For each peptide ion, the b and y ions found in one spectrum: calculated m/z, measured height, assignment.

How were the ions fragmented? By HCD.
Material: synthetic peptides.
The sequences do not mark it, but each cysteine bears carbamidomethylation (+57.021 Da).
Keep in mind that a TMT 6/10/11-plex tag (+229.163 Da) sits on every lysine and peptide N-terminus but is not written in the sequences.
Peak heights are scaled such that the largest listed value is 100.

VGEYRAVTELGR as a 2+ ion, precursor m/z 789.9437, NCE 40
* 175.119=100% (y1)
* 232.140=23% (y2)
* 329.239=36% (b1)
* 345.224=83% (y3)
* 386.260=14% (b2)
* 474.267=9% (y4)
* 515.303=61% (b3)
* 532.796=35% (y9^2)
* 575.315=14% (y5)
* 617.835=23% (b9^2)
* 674.383=17% (y6)
* 678.366=10% (b4)
* 702.888=20% (b11^2)
* 745.420=28% (y7)
* 834.467=9% (b5)
* 1234.663=27% (b9)
* 1404.768=22% (b11)

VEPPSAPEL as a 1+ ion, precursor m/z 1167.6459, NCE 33
* 329.239=28% (b1)
* 358.197=23% (y3)
* 429.234=3% (y4)
* 458.281=98% (b2)
* 555.334=20% (b3)
* 613.319=8% (y6)
* 652.387=2% (b4)
* 710.372=100% (y7)
* 739.419=24% (b5)
* 810.456=43% (b6)
* 839.415=2% (y8)
* 1036.551=5% (b8)

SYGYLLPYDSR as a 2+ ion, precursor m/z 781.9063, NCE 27
* 175.119=4% (y1)
* 262.151=100% (y2)
* 317.202=7% (b1)
* 377.178=1% (y3)
* 480.266=4% (b2)
* 537.287=3% (b3)
* 637.294=9% (y5)
* 700.350=5% (b4)
* 750.378=4% (y6)
* 813.434=10% (b5)
* 863.462=2% (y7)
* 926.518=19% (b6)
* 1083.547=2% (y9)
* 1246.610=2% (y10)
* 1301.661=19% (b9)

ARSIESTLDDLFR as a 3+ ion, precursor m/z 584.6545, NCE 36
* 175.119=40% (y1)
* 229.158=17% (b2^2)
* 272.674=9% (b3^2)
* 301.207=1% (b1)
* 322.187=5% (y2)
* 329.216=3% (b4^2)
* 389.708=1% (y6^2)
* 393.737=26% (b5^2)
* 435.271=60% (y3)
* 437.253=7% (b6^2)
* 487.777=14% (b7^2)
* 544.319=9% (b8^2)
* 550.298=32% (y4)
* 601.833=46% (b9^2)
* 659.346=100% (b10^2)
* 665.325=19% (y5)
* 715.888=13% (b11^2)
* 778.409=9% (y6)
* 786.467=1% (b5)
* 789.422=4% (b12^2)
* 879.457=4% (y7)
* 966.489=9% (y8)
* 974.547=1% (b7)
* 1095.532=2% (y9)

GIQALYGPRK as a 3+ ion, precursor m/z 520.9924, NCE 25
* 287.192=16% (b1)
* 315.218=11% (y3^2)
* 343.729=18% (y4^2)
* 376.276=26% (y1)
* 400.276=24% (b2)
* 425.261=9% (y5^2)
* 528.334=29% (b3)
* 581.351=23% (y8^2)
* 593.351=15% (b9^2)
* 599.371=96% (b4)
* 637.893=15% (y9^2)
* 712.456=100% (b5)
* 849.514=10% (y5)
* 875.519=36% (b6)
* 932.540=15% (b7)

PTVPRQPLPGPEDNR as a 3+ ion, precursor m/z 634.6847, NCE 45
* 175.119=37% (y1)
* 289.162=100% (y2)
* 315.646=1% (y5^2)
* 327.223=1% (b1)
* 390.750=16% (b5^2)
* 392.683=2% (y7^2)
* 404.189=7% (y3)
* 428.271=29% (b2)
* 454.779=6% (b6^2)
* 503.306=4% (b7^2)
* 527.339=49% (b3)
* 533.231=1% (y4)
* 559.848=6% (b8^2)
* 608.374=2% (b9^2)
* 630.284=6% (y5)
* 636.885=10% (b10^2)
* 687.306=9% (y6)
* 749.933=1% (b12^2)
* 780.493=4% (b5)
* 784.358=32% (y7)
* 807.446=3% (b13^2)
* 897.442=3% (y8)
* 994.495=16% (y9)
* 1118.688=2% (b8)
* 1122.554=2% (y10)

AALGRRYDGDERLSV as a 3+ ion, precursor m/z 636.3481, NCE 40
* 118.086=3% (y1)
* 205.118=8% (y2)
* 301.207=11% (b1)
* 349.729=8% (b5^2)
* 372.244=11% (b2)
* 427.780=9% (b6^2)
* 474.303=11% (y4)
* 485.328=8% (b3)
* 509.311=5% (b7^2)
* 542.350=7% (b4)
* 566.825=36% (b8^2)
* 595.336=6% (b9^2)
* 603.346=100% (y5)
* 605.297=5% (y10^2)
* 652.849=37% (b10^2)
* 698.451=3% (b5)
* 717.370=8% (b11^2)
* 718.373=4% (y6)
* 775.394=24% (y7)
* 890.421=5% (y8)
* 1053.485=5% (y9)

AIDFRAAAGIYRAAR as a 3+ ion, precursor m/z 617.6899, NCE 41
* 175.119=27% (y1)
* 246.156=4% (y2)
* 301.207=26% (b1)
* 317.193=7% (y3)
* 414.291=18% (b2)
* 416.748=7% (b5^2)
* 474.772=1% (y9^2)
* 487.785=1% (b7^2)
* 510.291=2% (y10^2)
* 529.318=100% (b3)
* 551.814=7% (b9^2)
* 608.356=6% (b10^2)
* 636.358=1% (y5)
* 661.876=20% (y12^2)
* 676.387=5% (b4)
* 689.888=4% (b11^2)
* 767.938=2% (b12^2)
* 806.463=2% (y7)
* 948.537=2% (y9)
* 1019.574=2% (y10)

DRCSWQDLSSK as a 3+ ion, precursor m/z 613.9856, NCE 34
* 251.153=3% (b2^2)
* 331.168=3% (b3^2)
* 345.197=5% (b1)
* 374.684=5% (b4^2)
* 376.276=9% (y1)
* 463.308=17% (y2)
* 467.724=3% (b5^2)
* 501.298=1% (b2)
* 531.753=12% (b6^2)
* 550.340=39% (y3)
* 589.267=100% (b7^2)
* 645.809=11% (b8^2)
* 663.424=31% (y4)
* 689.325=5% (b9^2)
* 732.841=2% (b10^2)
* 748.380=7% (y10^2)
* 778.451=14% (y5)
* 906.509=4% (y6)
* 934.440=1% (b5)
* 1177.526=3% (b7)

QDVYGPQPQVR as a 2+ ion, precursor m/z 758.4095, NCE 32
* 175.119=34% (y1)
* 274.187=4% (y2)
* 358.229=33% (b1)
* 402.246=1% (y3)
* 473.256=100% (b2)
* 499.299=19% (y4)
* 572.324=39% (b3)
* 627.357=2% (y5)
* 724.410=15% (y6)
* 735.387=36% (b4)
* 781.432=33% (y7)
* 792.409=34% (b5)
* 889.462=3% (b6)
* 944.495=39% (y8)
* 1017.520=52% (b7)
* 1043.563=53% (y9)
* 1158.590=29% (y10)
* 1242.632=8% (b9)
* 1341.700=12% (b10)

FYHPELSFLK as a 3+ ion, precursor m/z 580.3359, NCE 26
* 376.276=48% (y1)
* 452.232=72% (b5^2)
* 489.360=49% (y2)
* 508.774=49% (b6^2)
* 531.823=100% (y7^2)
* 552.290=37% (b7^2)
* 625.824=22% (b8^2)
* 636.428=32% (y3)
* 677.361=86% (b3)
* 723.460=61% (y4)
* 836.544=33% (y5)

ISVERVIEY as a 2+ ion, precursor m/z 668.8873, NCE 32
* 182.081=13% (y1)
* 311.124=5% (y2)
* 343.254=30% (b1)
* 407.753=42% (b5^2)
* 430.286=12% (b2)
* 457.287=10% (b6^2)
* 513.829=20% (b7^2)
* 529.355=22% (b3)
* 578.350=100% (b8^2)
* 658.397=25% (b4)
* 679.377=20% (y5)
* 808.420=9% (y6)
* 907.488=12% (y7)
* 994.520=99% (y8)
* 1026.651=4% (b7)
* 1155.693=3% (b8)

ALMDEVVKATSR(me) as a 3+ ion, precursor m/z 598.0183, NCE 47
* 189.135=98% (y1)
* 276.167=17% (y2)
* 301.207=100% (b1)
* 377.214=8% (y3)
* 403.258=5% (y5^2)
* 414.291=55% (b2)
* 448.251=20% (y4)
* 452.793=7% (y6^2)
* 502.327=9% (y7^2)
* 545.332=30% (b3)
* 566.848=26% (y8^2)
* 624.361=4% (y9^2)
* 660.359=94% (b4)
* 672.902=15% (b8^2)
* 689.882=5% (y10^2)
* 746.424=8% (y11^2)
* 789.401=73% (b5)
* 805.509=7% (y5)
* 888.470=34% (b6)
* 904.578=11% (y6)
* 987.538=13% (b7)
* 1132.689=3% (y8)
* 1247.716=5% (y9)
* 1378.756=4% (y10)

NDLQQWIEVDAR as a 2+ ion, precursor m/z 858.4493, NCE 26
* 175.119=8% (y1)
* 246.156=100% (y2)
* 344.213=5% (b1)
* 361.183=4% (y3)
* 459.240=26% (b2)
* 460.251=12% (y4)
* 572.324=7% (b3)
* 589.294=5% (y5)
* 700.383=9% (b4)
* 702.378=3% (y6)
* 828.441=12% (b5)
* 888.457=5% (y7)
* 1014.521=7% (b6)
* 1016.516=4% (y8)
* 1127.605=10% (b7)
* 1144.575=6% (y9)
* 1256.647=11% (b8)
* 1257.659=22% (y10)
* 1355.716=5% (b9)
* 1372.686=4% (y11)
* 1470.743=52% (b10)
* 1541.780=3% (b11)